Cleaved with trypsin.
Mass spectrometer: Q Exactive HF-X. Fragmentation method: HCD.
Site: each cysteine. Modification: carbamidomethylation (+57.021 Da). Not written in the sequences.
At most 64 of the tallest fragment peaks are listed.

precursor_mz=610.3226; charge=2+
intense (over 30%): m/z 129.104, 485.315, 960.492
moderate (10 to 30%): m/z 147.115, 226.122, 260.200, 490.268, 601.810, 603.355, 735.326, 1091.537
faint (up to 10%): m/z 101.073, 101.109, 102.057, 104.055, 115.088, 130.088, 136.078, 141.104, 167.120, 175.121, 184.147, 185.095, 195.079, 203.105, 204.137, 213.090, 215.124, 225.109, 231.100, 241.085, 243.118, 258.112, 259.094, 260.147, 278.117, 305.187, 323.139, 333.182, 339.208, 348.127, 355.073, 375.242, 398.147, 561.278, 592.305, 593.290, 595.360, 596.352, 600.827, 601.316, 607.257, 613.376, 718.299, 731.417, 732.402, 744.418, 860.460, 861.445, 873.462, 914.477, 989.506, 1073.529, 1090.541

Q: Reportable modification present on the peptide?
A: No modifications to list.

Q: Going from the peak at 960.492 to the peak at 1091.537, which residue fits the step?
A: The spacing comes out at 131.045. That corresponds to methionine (M), residue mass 131.040.

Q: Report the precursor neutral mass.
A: Computed: 1218.631 Da. Method: (m/z − 1.00728) × 2.

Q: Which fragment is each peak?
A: 147.115 [y1], 260.200 [y2], 485.315 [y4], 613.376 [y5], 744.418 [y6], 873.462 [y7], 960.492 [y8], 1091.537 [y9], 260.147 [b2], 735.326 [b6], 1073.529 [b9], 129.104 [y1-H2O], 130.088 [y1-NH3], 596.352 [y5-NH3], 243.118 [b2-NH3], 718.299 [b6-NH3], 101.109 [a1], 601.316 [precursor-H2O++], 601.810 [precursor-NH3++], 226.122 [int QP], 339.208 [int PQL], 348.127 [int MSE], 101.073 [Q immonium], 102.057 [E immonium], 104.055 [M immonium]

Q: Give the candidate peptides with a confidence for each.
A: KMSEMQPQLK
Match confidence: 0.99